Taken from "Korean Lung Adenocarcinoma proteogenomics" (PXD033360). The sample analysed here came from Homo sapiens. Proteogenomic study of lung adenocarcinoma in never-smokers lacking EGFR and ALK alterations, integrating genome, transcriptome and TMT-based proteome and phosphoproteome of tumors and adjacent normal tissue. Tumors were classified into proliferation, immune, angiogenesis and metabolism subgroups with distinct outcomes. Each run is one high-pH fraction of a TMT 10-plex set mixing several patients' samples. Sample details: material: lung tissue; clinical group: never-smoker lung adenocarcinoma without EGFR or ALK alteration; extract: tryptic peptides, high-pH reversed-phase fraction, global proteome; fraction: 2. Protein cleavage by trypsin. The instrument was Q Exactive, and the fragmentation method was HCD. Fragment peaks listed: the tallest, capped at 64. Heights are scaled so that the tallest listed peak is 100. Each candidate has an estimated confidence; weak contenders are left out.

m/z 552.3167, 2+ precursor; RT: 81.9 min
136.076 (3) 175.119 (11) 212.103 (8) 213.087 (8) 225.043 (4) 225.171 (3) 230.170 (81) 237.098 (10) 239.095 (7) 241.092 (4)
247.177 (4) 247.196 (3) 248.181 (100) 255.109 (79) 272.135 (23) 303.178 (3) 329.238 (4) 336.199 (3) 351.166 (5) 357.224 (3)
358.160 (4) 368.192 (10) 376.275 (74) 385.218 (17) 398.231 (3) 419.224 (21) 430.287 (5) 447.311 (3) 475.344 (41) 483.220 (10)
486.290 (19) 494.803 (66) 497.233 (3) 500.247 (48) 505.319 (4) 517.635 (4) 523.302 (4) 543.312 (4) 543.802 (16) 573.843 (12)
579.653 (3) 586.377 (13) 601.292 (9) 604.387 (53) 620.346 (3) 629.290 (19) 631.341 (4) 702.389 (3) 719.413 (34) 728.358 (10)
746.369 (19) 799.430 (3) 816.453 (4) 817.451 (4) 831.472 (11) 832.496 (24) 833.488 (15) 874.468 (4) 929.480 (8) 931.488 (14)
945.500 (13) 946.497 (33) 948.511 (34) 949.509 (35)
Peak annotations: 376.275 -> y1, 475.344 -> y2, 604.387 -> y3, 719.413 -> y4, 832.496 -> y5, 494.803 -> y6^2, 272.135 -> b2, 385.218 -> b3, 500.247 -> b4, 629.290 -> b5, 728.358 -> b6, 586.377 -> y3-H2O, 702.389 -> y4-NH3, 486.290 -> y6-NH3^2, 255.109 -> b2-NH3, 368.192 -> b3-NH3, 483.220 -> b4-NH3, 357.224 -> a3, 601.292 -> a5, 543.312 -> parent-H2O^2, 543.802 -> parent-NH3^2, 358.160 -> internal LDE, 230.170 -> whole tag
Proposed peptides:
1) DRLDEVK(+229.16) - 99%
Precursor mass error: +0.3 ppm | Share of listed intensity explained: 60% | Backbone bonds with an ion: 6 of 6 | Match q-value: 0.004 | From protein: Apolipoprotein E (APOE, P02649) | Residues: 245-251 | Neutral mass: 1102.619 Da | Stretches of unproven order: none